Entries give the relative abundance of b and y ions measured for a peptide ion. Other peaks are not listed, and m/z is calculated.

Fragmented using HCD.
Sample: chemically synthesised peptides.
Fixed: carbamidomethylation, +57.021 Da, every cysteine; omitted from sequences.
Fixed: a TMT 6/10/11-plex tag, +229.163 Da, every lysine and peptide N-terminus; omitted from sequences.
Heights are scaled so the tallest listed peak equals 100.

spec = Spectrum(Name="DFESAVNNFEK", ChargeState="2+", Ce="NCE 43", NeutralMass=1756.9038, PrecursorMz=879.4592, mz=[345.197, 376.276, 492.266, 505.318, 621.308, 652.387, 708.340, 766.430, 779.377, 878.446, 880.473, 979.541, 992.489, 1050.578, 1106.532, 1137.610, 1253.600], i=[100.00, 50.98, 27.00, 20.00, 50.98, 13.00, 50.00, 8.00, 41.99, 17.00, 11.00, 4.00, 10.00, 2.00, 6.00, 2.00, 2.00], ann=["b1", "y1", "b2", "y2", "b3", "y3", "b4", "y4", "b5", "b6", "y5", "y6", "b7", "y7", "b8", "y8", "b9"])

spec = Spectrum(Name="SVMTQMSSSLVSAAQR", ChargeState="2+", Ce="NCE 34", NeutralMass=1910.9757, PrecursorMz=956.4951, mz=[175.119, 303.178, 317.202, 374.215, 416.271, 532.284, 547.311, 631.352, 648.359, 776.417, 831.468, 907.458, 918.500, 994.490, 1005.532, 1081.522, 1136.573, 1168.554, 1264.631, 1281.638, 1365.679, 1380.706, 1496.720, 1595.788], i=[64.01, 13.00, 77.98, 13.00, 100.00, 56.01, 68.02, 14.00, 56.01, 62.99, 20.00, 39.99, 24.00, 17.00, 60.01, 15.00, 40.99, 15.00, 50.00, 22.00, 56.98, 32.01, 56.01, 21.00], ann=["y1", "y2", "b1", "y3", "b2", "y5", "b3", "y6", "b4", "b5", "y8", "b6", "y9", "b7", "y10", "b8", "y11", "b9", "y12", "b10", "y13", "b11", "y14", "y15"])

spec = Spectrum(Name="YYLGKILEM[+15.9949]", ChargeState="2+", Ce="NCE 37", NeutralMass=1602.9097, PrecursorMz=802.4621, mz=[166.053, 295.096, 393.234, 408.180, 542.334, 556.297, 598.876, 655.418, 669.381, 719.939, 726.402, 935.543, 1048.627, 1083.660, 1196.744, 1211.691, 1309.828], i=[6.00, 2.00, 72.02, 1.00, 75.98, 62.01, 91.02, 96.00, 42.99, 100.00, 18.01, 7.00, 3.00, 6.00, 4.00, 5.00, 2.00], ann=["y1", "y2", "b1", "y3", "b5²⁺", "b2", "b6²⁺", "b7²⁺", "b3", "b8²⁺", "b4", "y6", "y7", "b5", "b6", "y8", "b7"])

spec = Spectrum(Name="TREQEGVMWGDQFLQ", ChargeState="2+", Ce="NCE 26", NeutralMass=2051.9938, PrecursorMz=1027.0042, mz=[147.076, 260.160, 407.229, 535.287, 580.800, 673.840, 707.336, 759.864, 823.893, 873.463, 897.428, 953.970, 1024.456, 1029.553, 1160.593, 1346.672], i=[20.00, 15.00, 6.00, 9.00, 7.00, 10.00, 5.00, 100.00, 54.00, 12.00, 93.02, 91.99, 7.00, 16.00, 14.00, 6.00], ann=["y1", "y2", "y3", "y4", "b8²⁺", "b9²⁺", "y6", "b11²⁺", "b12²⁺", "b5", "b13²⁺", "b14²⁺", "y8", "b7", "b8", "b9"])

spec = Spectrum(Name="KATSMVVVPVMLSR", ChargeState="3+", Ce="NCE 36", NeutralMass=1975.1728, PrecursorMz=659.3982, mz=[175.119, 262.151, 294.218, 329.736, 351.702, 375.235, 380.260, 401.236, 423.776, 489.296, 506.276, 538.831, 587.428, 588.365, 605.344, 637.899, 702.397, 735.960, 759.513, 801.465, 846.545, 900.534, 901.538, 977.585, 999.602, 1076.654, 1130.642, 1175.722, 1217.674, 1274.791, 1318.722, 1389.759], i=[24.00, 3.00, 4.00, 6.00, 13.00, 3.00, 14.00, 1.00, 29.00, 68.99, 11.00, 100.00, 2.00, 93.02, 6.00, 50.00, 83.98, 5.00, 1.00, 22.00, 2.00, 22.00, 12.00, 7.00, 7.00, 7.00, 3.00, 6.00, 3.00, 4.00, 2.00, 2.00], ann=["y1", "y2", "b1²⁺", "b2²⁺", "y6²⁺", "y3", "b3²⁺", "y7²⁺", "b4²⁺", "b5²⁺", "y4", "b6²⁺", "b1", "b7²⁺", "y5", "b8²⁺", "y6", "b10²⁺", "b3", "y7", "b4", "y8", "b13²⁺", "b5", "y9", "b6", "y10", "b7", "y11", "b8", "y12", "y13"])

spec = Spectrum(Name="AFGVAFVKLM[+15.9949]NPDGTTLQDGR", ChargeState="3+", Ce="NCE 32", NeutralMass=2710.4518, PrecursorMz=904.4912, mz=[175.119, 232.140, 301.207, 347.167, 448.276, 475.226, 505.297, 588.310, 604.366, 639.902, 675.403, 689.358, 696.444, 769.962, 790.405, 822.471, 826.984, 847.427, 921.540, 933.023, 962.454, 1054.554, 1059.506, 1173.549, 1240.667], i=[10.35, 100.00, 34.47, 5.17, 17.24, 5.17, 18.97, 5.17, 24.13, 37.94, 29.32, 8.62, 20.69, 5.17, 1.72, 20.69, 6.90, 72.41, 17.24, 5.17, 3.45, 1.72, 27.59, 12.07, 1.72], ann=["y1", "y2", "b1", "y3", "b2", "y4", "b3", "y5", "b4", "b8²⁺", "b5", "y6", "b9²⁺", "b10²⁺", "y7", "b6", "b11²⁺", "y8", "b7", "b13²⁺", "y9", "y17²⁺", "y10", "y11", "b19²⁺"])

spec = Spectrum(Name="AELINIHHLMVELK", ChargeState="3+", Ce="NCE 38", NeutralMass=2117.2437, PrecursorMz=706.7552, mz=[301.207, 376.276, 430.250, 489.360, 510.806, 543.334, 549.831, 579.335, 618.402, 635.877, 656.418, 701.397, 717.471, 770.461, 848.511, 883.545, 961.595, 1020.604, 1098.654], i=[7.00, 42.99, 21.00, 36.01, 23.00, 40.99, 7.00, 23.00, 35.01, 14.00, 34.01, 7.00, 33.01, 100.00, 56.01, 64.99, 33.01, 21.00, 7.00], ann=["b1", "y1", "b2", "y2", "b7²⁺", "b3", "y7²⁺", "b8²⁺", "y3", "b9²⁺", "b4", "b10²⁺", "y4", "b5", "y5", "b6", "y6", "b7", "y7"])

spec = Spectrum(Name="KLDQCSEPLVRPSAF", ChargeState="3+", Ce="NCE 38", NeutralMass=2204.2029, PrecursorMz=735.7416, mz=[166.086, 237.123, 294.218, 324.155, 350.760, 408.273, 421.208, 443.761, 472.302, 552.318, 577.309, 587.428, 595.834, 660.355, 676.378, 700.512, 708.881, 765.424, 789.462, 814.958, 815.539, 886.515, 943.598, 1015.557, 1102.589, 1190.660, 1262.620, 1319.703, 1390.678, 1505.705, 1618.789], i=[7.00, 2.00, 12.00, 1.00, 7.00, 100.00, 10.00, 1.00, 11.00, 16.00, 6.00, 7.00, 14.00, 33.01, 6.00, 1.00, 13.00, 10.00, 4.00, 4.00, 6.00, 37.01, 1.00, 5.00, 8.00, 1.00, 5.00, 3.00, 8.00, 2.00, 2.00], ann=["y1", "y2", "b1²⁺", "y3", "b2²⁺", "b3²⁺", "y4", "y8²⁺", "b4²⁺", "b5²⁺", "y5", "b1", "b6²⁺", "b7²⁺", "y6", "b2", "b8²⁺", "b9²⁺", "y7", "b10²⁺", "b3", "y8", "b4", "y9", "y10", "b6", "y11", "b7", "y12", "y13", "y14"])